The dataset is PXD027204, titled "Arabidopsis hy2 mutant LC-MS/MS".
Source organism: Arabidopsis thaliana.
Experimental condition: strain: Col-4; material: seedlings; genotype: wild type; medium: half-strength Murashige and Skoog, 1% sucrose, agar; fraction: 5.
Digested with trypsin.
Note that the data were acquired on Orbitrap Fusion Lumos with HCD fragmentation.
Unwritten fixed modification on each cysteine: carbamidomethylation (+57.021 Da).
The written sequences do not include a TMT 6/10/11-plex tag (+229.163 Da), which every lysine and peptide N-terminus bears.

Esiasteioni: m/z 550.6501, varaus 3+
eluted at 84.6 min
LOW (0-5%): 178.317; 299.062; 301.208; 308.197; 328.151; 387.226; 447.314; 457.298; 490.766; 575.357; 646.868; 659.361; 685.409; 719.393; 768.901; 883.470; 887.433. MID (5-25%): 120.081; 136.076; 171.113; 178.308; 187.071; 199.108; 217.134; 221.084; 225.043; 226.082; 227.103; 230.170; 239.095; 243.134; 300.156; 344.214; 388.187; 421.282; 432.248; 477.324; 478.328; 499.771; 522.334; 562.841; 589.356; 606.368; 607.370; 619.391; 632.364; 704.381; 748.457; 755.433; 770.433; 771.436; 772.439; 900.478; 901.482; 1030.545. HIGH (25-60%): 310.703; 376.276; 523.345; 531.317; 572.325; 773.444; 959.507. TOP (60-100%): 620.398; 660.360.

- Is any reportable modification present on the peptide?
  No, there is none to report.

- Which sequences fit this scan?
  1. AMVELEGAPFK (confidence 0.99)

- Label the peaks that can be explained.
  * 120.081 = F immonium
* 187.071 = internal-EG
* 230.170 = tag ion
* 243.134 = internal-EL
* 300.156 = internal-LEG
* 301.208 = b(1)
* 310.703 = y(3)^2
* 376.276 = y(1)
* 432.248 = b(2)
* 523.345 = y(2)
* 531.317 = b(3)
* 620.398 = y(3)
* 632.364 = a(4)
* 660.360 = b(4)
* 748.457 = y(5)
* 755.433 = b(5)-H2O
* 773.444 = b(5)
* 959.507 = b(7)
* 1030.545 = b(8)